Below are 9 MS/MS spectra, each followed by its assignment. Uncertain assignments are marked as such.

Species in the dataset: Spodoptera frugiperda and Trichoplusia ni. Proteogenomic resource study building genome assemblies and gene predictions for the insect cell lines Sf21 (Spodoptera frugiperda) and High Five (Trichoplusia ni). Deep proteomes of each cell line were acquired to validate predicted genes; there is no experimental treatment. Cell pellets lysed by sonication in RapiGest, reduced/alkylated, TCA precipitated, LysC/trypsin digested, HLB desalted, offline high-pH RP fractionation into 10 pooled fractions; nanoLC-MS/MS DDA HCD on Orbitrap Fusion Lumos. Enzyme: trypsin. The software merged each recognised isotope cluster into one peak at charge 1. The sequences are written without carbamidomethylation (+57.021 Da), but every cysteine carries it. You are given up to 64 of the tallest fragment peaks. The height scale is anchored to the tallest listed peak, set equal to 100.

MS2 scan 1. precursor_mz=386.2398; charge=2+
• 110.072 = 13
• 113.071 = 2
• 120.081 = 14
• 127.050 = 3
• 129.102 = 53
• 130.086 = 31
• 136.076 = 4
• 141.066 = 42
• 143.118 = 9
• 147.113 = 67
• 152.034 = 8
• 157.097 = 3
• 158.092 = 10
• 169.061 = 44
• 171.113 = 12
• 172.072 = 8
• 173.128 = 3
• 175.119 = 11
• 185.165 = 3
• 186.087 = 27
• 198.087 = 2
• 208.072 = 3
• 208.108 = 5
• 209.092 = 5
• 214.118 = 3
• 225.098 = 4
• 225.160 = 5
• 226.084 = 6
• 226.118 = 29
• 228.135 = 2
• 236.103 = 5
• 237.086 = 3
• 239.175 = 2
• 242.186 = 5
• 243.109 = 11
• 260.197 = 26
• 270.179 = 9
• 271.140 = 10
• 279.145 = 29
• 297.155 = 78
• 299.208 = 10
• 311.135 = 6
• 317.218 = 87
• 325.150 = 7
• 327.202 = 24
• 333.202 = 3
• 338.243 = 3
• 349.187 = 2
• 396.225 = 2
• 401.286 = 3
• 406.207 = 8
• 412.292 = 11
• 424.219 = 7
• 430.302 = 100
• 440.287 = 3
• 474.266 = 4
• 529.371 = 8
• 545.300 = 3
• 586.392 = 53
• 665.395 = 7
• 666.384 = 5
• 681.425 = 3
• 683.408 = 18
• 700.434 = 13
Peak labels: 147.113 y1; 260.197 y2; 317.218 y3; 430.302 y4; 529.371 y5; 586.392 y6; 700.434 y7; 186.087 b2; 243.109 b3; 129.102 y1-H2O; 130.086 y1-NH3; 242.186 y2-H2O; 299.208 y3-H2O; 412.292 y4-H2O; 683.408 y7-NH3; 169.061 b2-NH3; 225.098 b3-H2O; 226.084 b3-NH3; 325.150 b4-NH3; 158.092 a2; 143.118 int. IG-CO; 157.097 int. GV; 171.113 int. IG; 172.072 int. NG; 270.179 int. GVI; 271.140 int. NGV; 327.202 int. GVIG
Best match: ANGVIGLK
Confidence: secure
Next best: none close
Order not shown by the fragments: none

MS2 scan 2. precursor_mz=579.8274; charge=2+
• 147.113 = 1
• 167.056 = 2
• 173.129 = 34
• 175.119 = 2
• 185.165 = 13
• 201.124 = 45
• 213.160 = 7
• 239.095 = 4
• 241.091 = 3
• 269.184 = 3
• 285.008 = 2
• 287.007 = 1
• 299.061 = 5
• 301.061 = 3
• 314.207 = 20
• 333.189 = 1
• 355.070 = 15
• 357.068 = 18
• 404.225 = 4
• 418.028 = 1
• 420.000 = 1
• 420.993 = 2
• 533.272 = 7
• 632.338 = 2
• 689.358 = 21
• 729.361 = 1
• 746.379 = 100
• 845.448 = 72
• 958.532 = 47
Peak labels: no assignments
Best match: unassigned

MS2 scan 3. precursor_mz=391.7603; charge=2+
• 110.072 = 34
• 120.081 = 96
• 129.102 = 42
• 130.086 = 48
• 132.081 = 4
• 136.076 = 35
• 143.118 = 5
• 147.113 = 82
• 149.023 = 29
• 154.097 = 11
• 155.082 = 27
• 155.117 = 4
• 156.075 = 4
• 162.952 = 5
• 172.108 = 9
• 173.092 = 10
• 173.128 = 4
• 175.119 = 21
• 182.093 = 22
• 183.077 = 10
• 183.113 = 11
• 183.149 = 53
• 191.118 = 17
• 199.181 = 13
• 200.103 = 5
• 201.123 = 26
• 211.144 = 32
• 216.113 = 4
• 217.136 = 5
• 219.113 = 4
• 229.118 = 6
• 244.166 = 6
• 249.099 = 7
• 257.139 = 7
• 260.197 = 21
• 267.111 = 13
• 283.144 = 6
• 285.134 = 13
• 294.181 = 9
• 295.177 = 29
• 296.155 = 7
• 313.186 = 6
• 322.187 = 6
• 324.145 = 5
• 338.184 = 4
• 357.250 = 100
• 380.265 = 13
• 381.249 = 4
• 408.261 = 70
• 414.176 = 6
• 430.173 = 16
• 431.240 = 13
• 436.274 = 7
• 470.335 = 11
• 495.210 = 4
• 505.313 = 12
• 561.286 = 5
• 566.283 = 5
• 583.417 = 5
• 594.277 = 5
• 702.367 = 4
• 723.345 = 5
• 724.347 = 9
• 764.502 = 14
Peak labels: 147.113 y1; 260.197 y2; 357.250 y3; 470.335 y4; 583.417 y5; 200.103 b2; 313.186 b3; 129.102 y1-H2O; 130.086 y1-NH3; 182.093 b2-H2O; 183.077 b2-NH3; 295.177 b3-H2O; 408.261 b4-H2O; 505.313 b5-H2O; 172.108 a2
Best match: QALIPIK
Confidence: favoured
Next best: none close

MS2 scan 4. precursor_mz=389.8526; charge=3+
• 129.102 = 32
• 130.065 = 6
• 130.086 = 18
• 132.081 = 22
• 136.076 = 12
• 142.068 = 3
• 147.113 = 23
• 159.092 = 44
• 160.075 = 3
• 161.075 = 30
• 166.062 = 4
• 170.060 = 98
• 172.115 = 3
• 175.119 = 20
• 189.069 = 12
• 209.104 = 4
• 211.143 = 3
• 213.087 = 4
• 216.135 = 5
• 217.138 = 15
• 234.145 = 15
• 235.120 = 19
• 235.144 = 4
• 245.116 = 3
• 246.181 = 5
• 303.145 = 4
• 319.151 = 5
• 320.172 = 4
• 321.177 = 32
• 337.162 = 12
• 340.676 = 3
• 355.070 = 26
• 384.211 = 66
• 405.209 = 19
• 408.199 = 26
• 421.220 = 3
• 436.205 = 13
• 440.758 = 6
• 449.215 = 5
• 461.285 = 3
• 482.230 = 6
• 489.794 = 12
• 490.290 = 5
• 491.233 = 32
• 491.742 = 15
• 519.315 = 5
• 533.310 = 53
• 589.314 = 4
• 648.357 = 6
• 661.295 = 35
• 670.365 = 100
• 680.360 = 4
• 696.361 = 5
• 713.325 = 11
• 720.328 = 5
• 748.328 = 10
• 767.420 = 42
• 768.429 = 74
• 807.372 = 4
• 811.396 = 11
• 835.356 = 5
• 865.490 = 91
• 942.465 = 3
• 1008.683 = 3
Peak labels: no assignments
Best match: no confident match

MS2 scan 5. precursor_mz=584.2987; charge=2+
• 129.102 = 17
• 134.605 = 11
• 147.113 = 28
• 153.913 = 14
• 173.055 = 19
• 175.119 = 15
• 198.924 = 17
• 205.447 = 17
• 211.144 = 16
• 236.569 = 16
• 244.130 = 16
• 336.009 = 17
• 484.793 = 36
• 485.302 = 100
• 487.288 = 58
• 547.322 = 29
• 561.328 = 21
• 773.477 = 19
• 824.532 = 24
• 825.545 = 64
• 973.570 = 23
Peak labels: no assignments
Best match: not identified

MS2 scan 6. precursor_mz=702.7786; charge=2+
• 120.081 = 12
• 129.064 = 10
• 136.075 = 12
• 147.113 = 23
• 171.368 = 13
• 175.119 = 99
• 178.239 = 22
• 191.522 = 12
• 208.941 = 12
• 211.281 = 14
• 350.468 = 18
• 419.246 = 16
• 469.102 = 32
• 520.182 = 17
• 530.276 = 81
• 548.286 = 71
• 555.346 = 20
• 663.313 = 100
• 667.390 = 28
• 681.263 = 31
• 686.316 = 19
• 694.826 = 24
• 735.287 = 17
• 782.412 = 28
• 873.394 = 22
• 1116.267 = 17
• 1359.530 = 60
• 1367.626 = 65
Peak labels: no assignments
Best match: unidentified

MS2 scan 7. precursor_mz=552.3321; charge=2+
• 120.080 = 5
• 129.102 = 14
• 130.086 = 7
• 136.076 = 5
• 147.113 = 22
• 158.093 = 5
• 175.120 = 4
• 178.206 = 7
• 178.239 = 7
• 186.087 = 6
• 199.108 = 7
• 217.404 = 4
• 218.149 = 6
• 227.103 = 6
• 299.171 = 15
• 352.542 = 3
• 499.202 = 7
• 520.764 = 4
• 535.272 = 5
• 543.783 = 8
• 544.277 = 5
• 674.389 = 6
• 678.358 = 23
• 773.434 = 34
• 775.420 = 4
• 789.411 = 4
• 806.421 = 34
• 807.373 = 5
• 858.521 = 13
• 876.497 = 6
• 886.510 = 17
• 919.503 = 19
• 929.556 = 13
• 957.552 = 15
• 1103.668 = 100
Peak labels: no assignments
Best match: no peptide assigned

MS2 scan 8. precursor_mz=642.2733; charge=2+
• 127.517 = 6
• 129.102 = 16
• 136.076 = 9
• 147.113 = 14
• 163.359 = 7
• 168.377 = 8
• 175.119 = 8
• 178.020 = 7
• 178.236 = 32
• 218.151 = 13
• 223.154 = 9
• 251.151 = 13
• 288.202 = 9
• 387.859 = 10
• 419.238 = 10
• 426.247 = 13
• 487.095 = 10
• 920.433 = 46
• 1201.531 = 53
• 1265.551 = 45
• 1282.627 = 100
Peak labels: no assignments
Best match: none found

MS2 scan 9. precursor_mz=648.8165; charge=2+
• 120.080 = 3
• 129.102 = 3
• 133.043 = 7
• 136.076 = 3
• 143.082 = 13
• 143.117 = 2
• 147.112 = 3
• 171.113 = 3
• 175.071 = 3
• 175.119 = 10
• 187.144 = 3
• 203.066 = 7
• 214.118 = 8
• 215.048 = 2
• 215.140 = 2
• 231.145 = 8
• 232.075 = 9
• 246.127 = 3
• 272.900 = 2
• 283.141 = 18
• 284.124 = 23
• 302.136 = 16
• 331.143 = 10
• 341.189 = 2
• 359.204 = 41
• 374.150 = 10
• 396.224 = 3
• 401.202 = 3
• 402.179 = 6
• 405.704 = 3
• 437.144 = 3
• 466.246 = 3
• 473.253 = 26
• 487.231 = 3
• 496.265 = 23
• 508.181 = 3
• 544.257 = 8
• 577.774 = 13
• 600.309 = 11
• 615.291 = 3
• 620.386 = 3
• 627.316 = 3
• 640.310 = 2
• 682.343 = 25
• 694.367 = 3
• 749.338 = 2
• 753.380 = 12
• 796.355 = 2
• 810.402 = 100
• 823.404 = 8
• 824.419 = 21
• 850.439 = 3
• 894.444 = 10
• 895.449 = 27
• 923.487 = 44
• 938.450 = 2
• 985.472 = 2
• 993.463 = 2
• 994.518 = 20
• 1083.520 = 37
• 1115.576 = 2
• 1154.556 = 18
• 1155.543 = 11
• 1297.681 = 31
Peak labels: no assignments
Best match: not identified